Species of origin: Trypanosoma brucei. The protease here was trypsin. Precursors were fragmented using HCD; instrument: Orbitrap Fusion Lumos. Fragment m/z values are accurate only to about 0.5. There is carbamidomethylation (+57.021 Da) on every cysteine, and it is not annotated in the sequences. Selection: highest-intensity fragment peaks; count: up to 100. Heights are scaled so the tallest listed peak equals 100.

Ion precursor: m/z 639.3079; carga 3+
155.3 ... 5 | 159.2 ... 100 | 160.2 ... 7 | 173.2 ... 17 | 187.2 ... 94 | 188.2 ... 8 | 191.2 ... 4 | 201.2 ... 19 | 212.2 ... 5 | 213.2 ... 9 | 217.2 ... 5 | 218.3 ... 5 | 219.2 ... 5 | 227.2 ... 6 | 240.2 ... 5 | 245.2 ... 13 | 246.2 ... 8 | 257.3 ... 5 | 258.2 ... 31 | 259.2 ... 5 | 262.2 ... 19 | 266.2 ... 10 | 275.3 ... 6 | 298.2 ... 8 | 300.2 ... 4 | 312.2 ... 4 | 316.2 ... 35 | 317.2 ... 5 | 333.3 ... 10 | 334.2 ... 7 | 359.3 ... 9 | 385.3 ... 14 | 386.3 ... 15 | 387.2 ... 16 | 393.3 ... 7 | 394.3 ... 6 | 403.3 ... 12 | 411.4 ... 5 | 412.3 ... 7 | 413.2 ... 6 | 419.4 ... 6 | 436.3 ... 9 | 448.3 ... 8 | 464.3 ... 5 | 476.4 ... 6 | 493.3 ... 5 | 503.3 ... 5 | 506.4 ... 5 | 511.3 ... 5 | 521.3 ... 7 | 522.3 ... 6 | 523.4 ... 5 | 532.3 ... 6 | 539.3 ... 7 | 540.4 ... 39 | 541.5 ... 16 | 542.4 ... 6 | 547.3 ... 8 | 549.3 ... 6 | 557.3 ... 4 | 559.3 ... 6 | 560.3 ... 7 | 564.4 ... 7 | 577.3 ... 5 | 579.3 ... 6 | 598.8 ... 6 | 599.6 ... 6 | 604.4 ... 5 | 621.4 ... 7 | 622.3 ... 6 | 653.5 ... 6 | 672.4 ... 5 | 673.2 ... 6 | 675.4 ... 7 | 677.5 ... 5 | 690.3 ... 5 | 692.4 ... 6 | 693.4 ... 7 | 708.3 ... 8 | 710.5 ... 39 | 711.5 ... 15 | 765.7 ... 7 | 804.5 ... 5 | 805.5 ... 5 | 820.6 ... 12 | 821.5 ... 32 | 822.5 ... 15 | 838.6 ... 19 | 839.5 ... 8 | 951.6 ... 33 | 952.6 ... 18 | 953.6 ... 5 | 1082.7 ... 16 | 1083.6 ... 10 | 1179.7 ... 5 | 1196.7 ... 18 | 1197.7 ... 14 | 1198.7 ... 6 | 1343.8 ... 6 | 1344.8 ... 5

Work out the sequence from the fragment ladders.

With a charge of 3+, the precursor at m/z 639.3079 amounts to 1914.902 Da as a neutral molecule.

From a start of water plus a proton (19.018), the y ions read from the C-terminal end:
y2 275.3: +256.3 = maybe K/Q + K/Q
y3 403.3: +128.0 = K/Q
y4 540.4: +137.1 = H
y5 653.5: +113.1 = L/I
y6 710.5: +57.0 = G
y7 838.6: +128.1 = K/Q
y8 951.6: +113.0 = L/I
y9 1082.7: +131.1 = M
y10 1196.7: +114.0 = N
y11 1343.8: +147.1 = F
End of the y ladder to MH+: 572.1 = an unassigned stretch

b series (read from the N-terminus; start 1.007, a proton):
b ion 187.2: +186.2 = a gap that fits W, or A + D, or E + G, or S + V (order open)
b ion 258.2: +71.0 = A
b ion 387.2: +129.0 = E

Across the two ladders, b 387.2 to the complement of y 1343.8: 185.9 = a gap that fits W, or A + D, or E + G, or S + V (order open)

Together the steps give <186.2>AE<185.9>FNML(K/Q)GLH(K/Q)<256.3>, with each open stretch written as its mass. Leu and Ile weigh the same, so both are written L.

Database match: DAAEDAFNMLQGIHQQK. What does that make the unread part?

186.2 = DA (calculated 186.064)
185.9 = DA (calculated 186.064)
256.3 = QK (calculated 256.154)
Total: 1914.889 Da calculated, 1914.902 Da from the precursor.

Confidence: 99%
Assigned peaks: a2 at 159.2, b2 at 187.2, b3-H2O at 240.2, b3 at 258.2, y2 at 275.3, a4 at 359.3, y3-H2O at 385.3, y3-NH3 at 386.3, b4 at 387.2, y3 at 403.3, y8^2+ at 476.4, y4 at 540.4, y4 13C at 541.5, y5 at 653.5, y11^2+ at 672.4, y6-NH3 at 693.4, y6 at 710.5, y6 13C at 711.5, y7-H2O at 820.6, b15^2+ at 821.5, y7 at 838.6, y7 13C at 839.5, y8 at 951.6, y8 13C at 952.6, y9 at 1082.7, y9 13C at 1083.6, y10 at 1196.7, y10 13C at 1197.7, y11 at 1343.8, y11 13C at 1344.8